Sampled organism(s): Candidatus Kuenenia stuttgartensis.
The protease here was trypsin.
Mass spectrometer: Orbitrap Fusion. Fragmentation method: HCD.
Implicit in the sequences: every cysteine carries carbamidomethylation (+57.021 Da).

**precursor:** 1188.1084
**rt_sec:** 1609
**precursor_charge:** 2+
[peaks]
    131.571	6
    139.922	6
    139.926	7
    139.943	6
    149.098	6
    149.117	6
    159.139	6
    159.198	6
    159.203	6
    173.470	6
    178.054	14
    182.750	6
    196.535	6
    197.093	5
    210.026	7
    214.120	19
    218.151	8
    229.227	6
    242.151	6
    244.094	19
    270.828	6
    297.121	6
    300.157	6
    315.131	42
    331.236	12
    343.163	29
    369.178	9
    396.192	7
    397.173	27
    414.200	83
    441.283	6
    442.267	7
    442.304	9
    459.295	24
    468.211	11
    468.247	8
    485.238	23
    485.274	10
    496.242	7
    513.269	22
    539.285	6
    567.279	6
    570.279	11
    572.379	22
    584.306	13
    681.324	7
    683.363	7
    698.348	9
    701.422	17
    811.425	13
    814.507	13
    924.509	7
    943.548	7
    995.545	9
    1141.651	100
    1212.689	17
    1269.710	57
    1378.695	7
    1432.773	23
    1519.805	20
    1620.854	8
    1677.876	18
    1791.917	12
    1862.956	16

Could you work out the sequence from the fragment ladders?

The precursor has m/z 1188.1084 and charge 2+, which gives a neutral mass of 2374.202 Da.

y ladder, starting at 19.018 for water plus a proton, read from the C-terminus:
y2 218.151: +199.133 = possibly A + K
y3 331.236: +113.085 = L/I
y4 459.295: +128.059 = Q
y5 572.379: +113.084 = L/I
y6 701.422: +129.043 = E
y7 814.507: +113.085 = L/I
y8 943.548: +129.041 = E
y10 1141.651: +198.103 = possibly P + T
y11 1212.689: +71.038 = A
y12 1269.710: +57.021 = G
y13 1432.773: +163.063 = Y
y14 1519.805: +87.032 = S
y15 1620.854: +101.049 = T
y16 1677.876: +57.022 = G
y17 1791.917: +114.041 = N
y18 1862.956: +71.039 = A
Gap from the last y ion to MH+: 512.25 = an unresolved gap

b series, N-terminal residue first, counted from a proton (1.007):
b2 214.120: +213.113 = possibly G + R, or N + V
b3 343.163: +129.043 = E
b4 414.200: +71.037 = A
b5 513.269: +99.069 = V
b6 584.306: +71.037 = A
b7 698.348: +114.042 = N

Together the steps give <gap 213.113>EAVANGTSYGA<gap 198.103>ELELQL<gap 199.133>, with each open stretch written as its mass. Read L as L or I.

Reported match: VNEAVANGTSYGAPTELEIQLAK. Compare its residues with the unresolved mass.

VN weighs 213.111, for the gap of 213.113.
PT weighs 198.100, for the gap of 198.103.
AK weighs 199.132, for the gap of 199.133.
The peptide's calculated mass is 2374.202 Da.

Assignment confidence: 0.98
Explained peaks: {"b2-NH3": 197.093, "b2": 214.120, "y2": 218.151, "internal IQ": 242.151, "internal NE": 244.094, "internal NEA-H2O": 297.121, "internal EAV": 300.157, "internal NEA": 315.131, "y3": 331.236, "b3": 343.163, "b4-H2O": 396.192, "b4-NH3": 397.173, "b4": 414.200, "y4-H2O": 441.283, "y4-NH3": 442.267, "y4": 459.295, "a5": 485.274, "b5-NH3": 496.242, "b5": 513.269, "b6-NH3": 567.279, "internal PTELE": 570.279, "y5": 572.379, "b6": 584.306, "b7-NH3": 681.324, "internal PTELEI": 683.363, "b7": 698.348, "y6": 701.422, "y7": 814.507, "y8": 943.548, "y10": 1141.651, "y11": 1212.689, "y12": 1269.710, "y13": 1432.773, "y14": 1519.805, "y15": 1620.854, "y16": 1677.876, "y17": 1791.917, "y18": 1862.956}